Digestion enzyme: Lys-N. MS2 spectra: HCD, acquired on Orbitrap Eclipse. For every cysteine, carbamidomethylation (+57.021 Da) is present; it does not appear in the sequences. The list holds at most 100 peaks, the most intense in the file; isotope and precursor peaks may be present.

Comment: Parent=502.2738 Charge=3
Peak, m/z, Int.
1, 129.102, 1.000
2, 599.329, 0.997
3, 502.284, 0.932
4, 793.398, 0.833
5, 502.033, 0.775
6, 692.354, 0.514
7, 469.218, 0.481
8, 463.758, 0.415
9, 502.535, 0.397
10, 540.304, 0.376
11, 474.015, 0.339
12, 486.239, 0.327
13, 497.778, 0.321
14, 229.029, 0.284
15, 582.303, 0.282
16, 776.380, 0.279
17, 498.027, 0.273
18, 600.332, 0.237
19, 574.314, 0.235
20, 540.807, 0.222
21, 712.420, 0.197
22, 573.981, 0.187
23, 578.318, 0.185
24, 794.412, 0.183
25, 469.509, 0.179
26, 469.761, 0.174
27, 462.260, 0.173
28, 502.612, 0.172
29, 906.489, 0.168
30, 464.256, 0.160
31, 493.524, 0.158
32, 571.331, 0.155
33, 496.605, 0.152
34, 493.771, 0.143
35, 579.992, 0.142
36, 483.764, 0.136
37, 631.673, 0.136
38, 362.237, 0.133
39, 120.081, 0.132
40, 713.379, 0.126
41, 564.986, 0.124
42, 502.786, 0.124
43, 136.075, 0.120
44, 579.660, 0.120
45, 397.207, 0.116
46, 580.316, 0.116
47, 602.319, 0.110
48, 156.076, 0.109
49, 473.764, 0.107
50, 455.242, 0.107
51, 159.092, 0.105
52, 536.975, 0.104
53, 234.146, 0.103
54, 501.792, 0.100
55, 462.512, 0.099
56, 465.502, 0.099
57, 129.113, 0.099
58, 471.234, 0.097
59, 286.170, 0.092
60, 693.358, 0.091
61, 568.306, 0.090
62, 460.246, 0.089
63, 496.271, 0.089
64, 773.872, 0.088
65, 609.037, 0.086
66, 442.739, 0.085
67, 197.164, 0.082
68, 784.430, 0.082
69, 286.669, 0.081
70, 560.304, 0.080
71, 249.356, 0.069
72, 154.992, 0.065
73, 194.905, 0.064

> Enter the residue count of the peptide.
The peptide has 13 residues.

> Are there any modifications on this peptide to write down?
Negative.

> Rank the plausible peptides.
KGWNILTNSEKSK (prob. 0.99)

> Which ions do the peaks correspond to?
129.102 = y1-18, 599.329 = b5, 793.398 = y7, 692.354 = y6, 469.218 = b4-17, 486.239 = b4, 582.303 = b5-17, 776.380 = y7-17, 600.332 = b5 iso1, 712.420 = b6, 578.318 = y5, 906.489 = y8, 571.331 = a5, 496.605 = precursor-17(3+), 362.237 = y3, 397.207 = y7(2+), 455.242 = b8-18(2+), 159.092 = immonium W, 234.146 = y2, 471.234 = GWNI internal, 693.358 = y6 iso1, 496.271 = precursor-18(3+), 560.304 = y5-18